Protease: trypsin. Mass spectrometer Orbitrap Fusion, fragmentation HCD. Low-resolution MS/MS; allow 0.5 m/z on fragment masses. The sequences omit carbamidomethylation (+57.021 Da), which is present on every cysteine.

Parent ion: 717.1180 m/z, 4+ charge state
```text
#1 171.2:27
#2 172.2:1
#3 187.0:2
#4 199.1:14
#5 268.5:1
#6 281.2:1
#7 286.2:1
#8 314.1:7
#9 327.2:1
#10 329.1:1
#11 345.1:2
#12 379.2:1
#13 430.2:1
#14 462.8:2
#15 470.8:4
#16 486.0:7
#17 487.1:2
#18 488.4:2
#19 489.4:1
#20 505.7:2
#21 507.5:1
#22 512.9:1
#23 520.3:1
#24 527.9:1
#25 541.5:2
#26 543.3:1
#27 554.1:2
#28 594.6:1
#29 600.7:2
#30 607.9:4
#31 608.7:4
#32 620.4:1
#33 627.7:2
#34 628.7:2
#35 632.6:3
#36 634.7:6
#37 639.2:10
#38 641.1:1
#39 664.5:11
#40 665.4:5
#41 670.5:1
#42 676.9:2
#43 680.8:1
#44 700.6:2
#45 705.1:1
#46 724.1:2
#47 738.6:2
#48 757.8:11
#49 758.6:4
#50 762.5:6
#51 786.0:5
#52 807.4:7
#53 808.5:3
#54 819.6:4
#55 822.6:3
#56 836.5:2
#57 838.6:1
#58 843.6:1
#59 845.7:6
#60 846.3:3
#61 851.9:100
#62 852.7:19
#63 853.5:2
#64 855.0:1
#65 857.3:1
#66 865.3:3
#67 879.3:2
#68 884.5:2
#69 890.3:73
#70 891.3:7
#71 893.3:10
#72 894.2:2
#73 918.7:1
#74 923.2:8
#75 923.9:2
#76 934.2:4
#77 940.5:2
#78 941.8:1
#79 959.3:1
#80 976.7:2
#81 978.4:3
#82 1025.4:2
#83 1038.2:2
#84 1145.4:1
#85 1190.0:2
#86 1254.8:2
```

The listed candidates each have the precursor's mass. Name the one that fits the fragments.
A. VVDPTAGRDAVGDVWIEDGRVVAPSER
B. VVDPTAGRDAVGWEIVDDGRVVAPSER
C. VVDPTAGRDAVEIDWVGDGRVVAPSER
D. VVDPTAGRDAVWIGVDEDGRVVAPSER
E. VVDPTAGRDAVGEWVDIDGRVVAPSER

Option A. Counting the matched b and y ions gives 23 for A, 19 for B, 18 for C, 21 for D and 19 for E.

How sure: 99%
Identified fragments: y24+++ (851.9); a2 (171.2); b2 (199.1); y12++ (664.5); y13++ (757.8); b9-H2O or y16++ (893.3); y9++ (486.0); b3 (314.1); y11++ (607.9); b14++ (676.9)